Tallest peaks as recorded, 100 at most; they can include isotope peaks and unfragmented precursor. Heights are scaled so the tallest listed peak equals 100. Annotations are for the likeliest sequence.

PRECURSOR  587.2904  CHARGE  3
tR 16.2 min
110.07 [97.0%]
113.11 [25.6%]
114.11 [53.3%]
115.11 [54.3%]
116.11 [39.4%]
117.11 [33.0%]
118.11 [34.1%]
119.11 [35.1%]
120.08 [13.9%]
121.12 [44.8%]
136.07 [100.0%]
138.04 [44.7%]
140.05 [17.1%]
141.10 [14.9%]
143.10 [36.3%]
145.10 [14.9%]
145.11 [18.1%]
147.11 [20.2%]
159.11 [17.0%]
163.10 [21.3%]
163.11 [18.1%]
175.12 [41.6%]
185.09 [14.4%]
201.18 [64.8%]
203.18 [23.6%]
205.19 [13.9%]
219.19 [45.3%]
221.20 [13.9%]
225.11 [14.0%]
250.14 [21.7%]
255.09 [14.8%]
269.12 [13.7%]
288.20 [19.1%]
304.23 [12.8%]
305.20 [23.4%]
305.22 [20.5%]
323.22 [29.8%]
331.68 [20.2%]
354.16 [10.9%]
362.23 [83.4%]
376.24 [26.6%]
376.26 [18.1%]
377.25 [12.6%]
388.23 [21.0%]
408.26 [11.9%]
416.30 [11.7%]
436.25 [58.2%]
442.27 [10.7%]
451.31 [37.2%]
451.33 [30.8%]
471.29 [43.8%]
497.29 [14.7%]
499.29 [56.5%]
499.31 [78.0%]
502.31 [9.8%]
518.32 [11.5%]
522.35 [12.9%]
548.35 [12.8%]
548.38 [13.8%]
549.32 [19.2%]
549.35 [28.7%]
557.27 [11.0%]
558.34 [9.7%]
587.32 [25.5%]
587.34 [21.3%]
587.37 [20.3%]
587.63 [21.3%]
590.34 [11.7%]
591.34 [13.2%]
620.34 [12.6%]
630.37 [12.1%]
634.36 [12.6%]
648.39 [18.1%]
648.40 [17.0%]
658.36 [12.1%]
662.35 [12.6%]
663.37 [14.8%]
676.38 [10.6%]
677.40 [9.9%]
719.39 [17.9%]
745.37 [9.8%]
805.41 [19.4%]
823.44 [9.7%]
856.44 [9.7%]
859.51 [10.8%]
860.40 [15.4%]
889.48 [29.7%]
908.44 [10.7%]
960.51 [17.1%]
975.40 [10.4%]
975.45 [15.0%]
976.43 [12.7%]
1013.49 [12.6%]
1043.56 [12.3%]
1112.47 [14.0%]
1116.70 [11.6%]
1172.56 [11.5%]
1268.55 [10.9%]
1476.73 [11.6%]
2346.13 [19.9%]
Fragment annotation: 175.12 y1 +R; 388.23 y3 +NV; 745.37 y6 +DEL; 860.40 y7 +D; 975.45 y8 +D; 1112.47 y9 +H; 436.25 b1 +[iTRAQ8plex]-M; 549.35 b2 +L; 648.40 b3 +V; 408.26 a1; 110.07 immonium H; 113.11 reporter; 114.11 reporter; 115.11 reporter; 116.11 reporter; 117.11 reporter; 118.11 reporter; 119.11 reporter; 121.12 reporter
First choice: [iTRAQ8plex]-MLVHDDDELNVR
ID confidence: 99%
PTMs: an iTRAQ 8-plex tag on the N-terminus
Molecular formula: C67[13C]7H122N21[15N]O25S
Theoretical neutral mass: 1758.8877 Da
Precursor mass error: -21.8 ppm
Intensity explained: 28%
Bonds covered: 8 of 11
Organism: Arachis hypogaea
Order not fixed by the main ion series: D7-L9, N10-V11

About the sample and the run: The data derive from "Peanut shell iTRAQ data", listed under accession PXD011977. The material is from Arachis hypogaea. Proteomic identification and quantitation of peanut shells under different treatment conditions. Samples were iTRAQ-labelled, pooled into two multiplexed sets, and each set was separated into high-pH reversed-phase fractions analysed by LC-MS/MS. Sample conditions: run type: fraction series; material: shell; extract: high-pH reversed-phase peptide fraction; itraq channels: mixed treatment conditions. The sample was digested using trypsin. Acquisition instrument: TripleTOF 5600.